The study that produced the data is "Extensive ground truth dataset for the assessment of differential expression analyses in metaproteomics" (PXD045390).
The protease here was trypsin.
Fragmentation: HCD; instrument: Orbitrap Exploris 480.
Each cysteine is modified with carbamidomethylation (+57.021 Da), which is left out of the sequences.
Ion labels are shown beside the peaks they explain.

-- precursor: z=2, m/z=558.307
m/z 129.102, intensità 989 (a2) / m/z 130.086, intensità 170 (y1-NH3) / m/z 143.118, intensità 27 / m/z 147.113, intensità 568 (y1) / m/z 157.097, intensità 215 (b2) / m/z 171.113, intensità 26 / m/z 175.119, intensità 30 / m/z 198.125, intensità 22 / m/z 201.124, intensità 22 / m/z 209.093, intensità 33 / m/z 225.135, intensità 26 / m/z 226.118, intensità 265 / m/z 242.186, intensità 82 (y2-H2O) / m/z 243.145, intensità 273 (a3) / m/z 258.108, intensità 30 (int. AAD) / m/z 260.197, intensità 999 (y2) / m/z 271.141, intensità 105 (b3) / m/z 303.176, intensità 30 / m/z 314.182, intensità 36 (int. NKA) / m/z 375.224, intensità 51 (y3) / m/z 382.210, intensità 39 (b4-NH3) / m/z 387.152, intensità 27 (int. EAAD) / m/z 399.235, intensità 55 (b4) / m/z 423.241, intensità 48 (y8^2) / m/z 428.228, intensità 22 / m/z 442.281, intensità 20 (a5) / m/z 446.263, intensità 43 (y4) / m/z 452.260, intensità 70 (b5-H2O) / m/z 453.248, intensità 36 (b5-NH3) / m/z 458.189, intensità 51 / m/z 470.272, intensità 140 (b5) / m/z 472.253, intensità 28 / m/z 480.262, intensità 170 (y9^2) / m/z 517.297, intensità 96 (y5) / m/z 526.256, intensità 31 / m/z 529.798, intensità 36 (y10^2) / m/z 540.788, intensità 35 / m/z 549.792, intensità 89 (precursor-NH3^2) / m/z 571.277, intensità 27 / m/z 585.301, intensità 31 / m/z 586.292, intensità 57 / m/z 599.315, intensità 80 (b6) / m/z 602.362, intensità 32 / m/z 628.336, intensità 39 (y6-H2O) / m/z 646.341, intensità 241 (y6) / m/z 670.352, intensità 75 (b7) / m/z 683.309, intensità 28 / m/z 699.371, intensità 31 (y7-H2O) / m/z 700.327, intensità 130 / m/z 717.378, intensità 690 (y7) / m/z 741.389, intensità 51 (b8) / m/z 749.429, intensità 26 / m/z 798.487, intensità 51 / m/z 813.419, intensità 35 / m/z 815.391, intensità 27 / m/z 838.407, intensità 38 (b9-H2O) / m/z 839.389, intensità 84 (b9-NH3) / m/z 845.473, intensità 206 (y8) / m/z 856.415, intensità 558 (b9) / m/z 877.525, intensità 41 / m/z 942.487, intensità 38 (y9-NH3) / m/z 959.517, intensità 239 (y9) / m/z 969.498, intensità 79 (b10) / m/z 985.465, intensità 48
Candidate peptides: {"GVNKAEAADIK": "99%"}
Backbone bonds with an ion: 10 of 10
Precursor neutral mass: 1114.599 Da
Residues the ladder does not order: none